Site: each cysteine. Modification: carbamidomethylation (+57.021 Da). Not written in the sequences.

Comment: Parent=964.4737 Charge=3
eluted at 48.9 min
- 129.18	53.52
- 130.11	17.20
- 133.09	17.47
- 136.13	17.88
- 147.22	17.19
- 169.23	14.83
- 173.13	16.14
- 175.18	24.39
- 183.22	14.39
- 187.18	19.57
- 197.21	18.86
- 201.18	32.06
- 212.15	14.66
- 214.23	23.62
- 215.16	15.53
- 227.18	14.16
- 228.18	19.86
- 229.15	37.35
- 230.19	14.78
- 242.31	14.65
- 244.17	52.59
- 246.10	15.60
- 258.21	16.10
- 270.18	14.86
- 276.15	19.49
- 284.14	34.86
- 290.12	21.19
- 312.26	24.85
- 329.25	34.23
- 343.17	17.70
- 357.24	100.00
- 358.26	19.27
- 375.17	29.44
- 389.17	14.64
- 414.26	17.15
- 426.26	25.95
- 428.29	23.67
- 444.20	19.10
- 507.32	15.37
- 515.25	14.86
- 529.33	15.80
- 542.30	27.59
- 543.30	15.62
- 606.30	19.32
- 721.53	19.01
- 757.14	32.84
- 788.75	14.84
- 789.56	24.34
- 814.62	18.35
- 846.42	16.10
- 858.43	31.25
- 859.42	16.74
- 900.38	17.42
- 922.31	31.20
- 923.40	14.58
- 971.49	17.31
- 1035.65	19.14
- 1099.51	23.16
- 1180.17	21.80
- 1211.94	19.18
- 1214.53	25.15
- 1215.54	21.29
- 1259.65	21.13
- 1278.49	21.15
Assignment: IDQLSSDVQTLN[Deamidated]AKVDQLSNDVNAM[Oxidation]R (80%)
Explained peaks: 175.18 [y1]; 197.21 [y3++]; 201.18 [a2]; 229.15 [b2]; 329.25 [a3]; 357.24 [b3]; 358.26 [b3 iso1]; 375.17 [y3-H2O]; 507.32 [y4]; 529.33 [a5]; 606.30 [y5]; 846.42 [y15++]; 858.43 [b8]; 859.42 [b8 iso1]; 922.31 [y8]; 923.40 [y8 iso1]; 1035.65 [y9]; 1211.94 [y22++]; 1278.49 [y11]

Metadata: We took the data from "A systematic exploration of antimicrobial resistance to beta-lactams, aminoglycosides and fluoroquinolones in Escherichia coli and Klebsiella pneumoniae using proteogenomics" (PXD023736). In terms of species, the sample is from Escherichia coli. Experimental condition: material: cell pellet; medium: Mueller-Hinton II broth; time: overnight culture. The protein sample was treated with trypsin for digestion. Spectra were recorded on Orbitrap Fusion Lumos using HCD fragmentation. The fragment scans are low resolution (about ±0.5 m/z).